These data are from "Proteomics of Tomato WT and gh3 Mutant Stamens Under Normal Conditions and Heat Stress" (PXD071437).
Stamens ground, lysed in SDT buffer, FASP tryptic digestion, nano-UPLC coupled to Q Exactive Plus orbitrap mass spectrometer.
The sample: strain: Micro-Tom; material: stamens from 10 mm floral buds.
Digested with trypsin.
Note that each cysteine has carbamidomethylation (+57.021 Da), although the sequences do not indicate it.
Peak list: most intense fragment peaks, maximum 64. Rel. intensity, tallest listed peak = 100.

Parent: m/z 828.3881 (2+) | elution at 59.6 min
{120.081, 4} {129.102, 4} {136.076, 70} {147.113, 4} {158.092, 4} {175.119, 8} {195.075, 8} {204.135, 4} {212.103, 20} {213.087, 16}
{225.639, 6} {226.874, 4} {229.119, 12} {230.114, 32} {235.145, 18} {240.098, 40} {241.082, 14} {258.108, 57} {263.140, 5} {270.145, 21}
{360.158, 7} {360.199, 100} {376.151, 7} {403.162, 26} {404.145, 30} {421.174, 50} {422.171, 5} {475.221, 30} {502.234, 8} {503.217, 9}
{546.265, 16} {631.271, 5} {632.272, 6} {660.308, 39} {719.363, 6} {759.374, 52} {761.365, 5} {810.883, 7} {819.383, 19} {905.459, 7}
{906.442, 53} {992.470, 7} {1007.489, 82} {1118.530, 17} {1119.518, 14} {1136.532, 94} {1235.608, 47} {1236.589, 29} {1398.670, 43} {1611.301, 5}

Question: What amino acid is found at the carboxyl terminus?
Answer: Arginine, written R.

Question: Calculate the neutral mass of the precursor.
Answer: It is 1654.762 Da, since (m/z − 1.00728) × 2 gives that value.

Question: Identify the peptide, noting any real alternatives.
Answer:
1. QEYVETFVNADGAGR, 99%

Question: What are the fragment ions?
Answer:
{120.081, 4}[immonium F] {129.102, 4}[unassigned] {136.076, 70}[immonium Y] {147.113, 4}[unassigned] {158.092, 4}[y1-NH3] {175.119, 8}[y1] {195.075, 8}[unassigned] {204.135, 4}[unassigned] {212.103, 20}[unassigned] {213.087, 16}[unassigned]
{225.639, 6}[unassigned] {226.874, 4}[unassigned] {229.119, 12}[int. VE] {230.114, 32}[a2] {235.145, 18}[int. YV-CO] {240.098, 40}[b2-H2O] {241.082, 14}[b2-NH3] {258.108, 57}[b2] {263.140, 5}[int. YV] {270.145, 21}[unassigned]
{360.158, 7}[unassigned] {360.199, 100}[y4] {376.151, 7}[unassigned] {403.162, 26}[b3-H2O] {404.145, 30}[b3-NH3] {421.174, 50}[b3] {422.171, 5}[unassigned] {475.221, 30}[y5] {502.234, 8}[b4-H2O] {503.217, 9}[b4-NH3]
{546.265, 16}[y6] {631.271, 5}[b5-H2O] {632.272, 6}[unassigned] {660.308, 39}[y7] {719.363, 6}[unassigned] {759.374, 52}[y8] {761.365, 5}[unassigned] {810.883, 7}[unassigned] {819.383, 19}[precursor-H2O++] {905.459, 7}[unassigned]
{906.442, 53}[y9] {992.470, 7}[unassigned] {1007.489, 82}[y10] {1118.530, 17}[y11-H2O] {1119.518, 14}[y11-NH3] {1136.532, 94}[y11] {1235.608, 47}[y12] {1236.589, 29}[unassigned] {1398.670, 43}[y13] {1611.301, 5}[unassigned]

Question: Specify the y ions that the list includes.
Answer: y1, y4, y5, y6, y7, y8, y9, y10, y11, y12 and y13.